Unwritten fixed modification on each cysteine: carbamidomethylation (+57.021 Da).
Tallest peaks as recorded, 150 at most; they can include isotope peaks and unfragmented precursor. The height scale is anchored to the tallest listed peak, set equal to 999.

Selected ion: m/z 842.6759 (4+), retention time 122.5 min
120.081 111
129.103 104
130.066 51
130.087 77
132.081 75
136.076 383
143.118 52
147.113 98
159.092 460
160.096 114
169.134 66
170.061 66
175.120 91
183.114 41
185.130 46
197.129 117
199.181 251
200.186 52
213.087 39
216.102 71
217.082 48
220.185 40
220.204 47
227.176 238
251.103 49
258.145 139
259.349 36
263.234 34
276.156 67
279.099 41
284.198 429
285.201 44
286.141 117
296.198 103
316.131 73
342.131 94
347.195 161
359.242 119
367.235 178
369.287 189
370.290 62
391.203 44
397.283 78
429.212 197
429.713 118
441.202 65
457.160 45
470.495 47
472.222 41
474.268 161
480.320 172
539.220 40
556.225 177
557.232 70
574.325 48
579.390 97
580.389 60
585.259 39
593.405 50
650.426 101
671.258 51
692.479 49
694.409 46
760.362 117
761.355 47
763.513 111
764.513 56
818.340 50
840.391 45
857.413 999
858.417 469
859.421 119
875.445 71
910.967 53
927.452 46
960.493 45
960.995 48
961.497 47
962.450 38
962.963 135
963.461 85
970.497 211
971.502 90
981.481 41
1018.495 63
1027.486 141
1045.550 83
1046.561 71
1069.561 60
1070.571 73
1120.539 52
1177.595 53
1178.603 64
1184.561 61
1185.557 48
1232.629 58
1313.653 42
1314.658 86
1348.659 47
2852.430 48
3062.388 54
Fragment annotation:
y1 +R	175.120
y3 +AI	359.242
y4 +D	474.268
y7 +GND	760.362
y8 +P	857.413
y8++	429.212
y9 +I	970.497
y10 +V	1069.561
y11 +Y	1232.629
b2 +IL	227.176
b3 +G	284.198
b4 +I	397.283
b6 +PV	593.405
b7 +V	692.479
b8 +A	763.513
y8-NH3	840.391
a2	199.181
a4	369.287
internal PV-CO	169.134
internal AI	185.130
internal PV	197.129
internal DP	213.087
internal DT	217.082
internal DY-CO	251.103
internal DY	279.099
internal PVV	296.198
internal PDE	342.131
internal GIPV	367.235
internal PDEV	441.202
internal DPDE	457.160
internal PVVAI	480.320
internal PDEVD	556.225
internal PVVAIV	579.390
imm. Y	136.076
a2 iso1	200.186
b3 iso1	285.201
a4 iso1	370.290
y8++ iso1	429.713
internal PDEVD iso1	557.232
internal PVVAIV iso1	580.389
b8 iso1	764.513
y8 iso1	858.417
y8 iso2	859.421
y9 iso1	971.502
y10 iso1	1070.571
Proposed peptides:
* ILGIPVVAIVDTNCDPDEVDYVIPGNDDAIR	90%
Chemical formula: C147H235N37O51S
Monoisotopic mass: 3366.6653 Da
Precursor mass error: +2.7 ppm
Explained intensity: 61%
Cleavages seen: 14 of 30
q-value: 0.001
Stretches of unproven order: P5-V6, I9-D20, G25-D27, A29-I30

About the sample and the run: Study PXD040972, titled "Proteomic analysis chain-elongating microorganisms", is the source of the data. Digestion: trypsin. Precursors were fragmented using HCD; instrument: Q Exactive.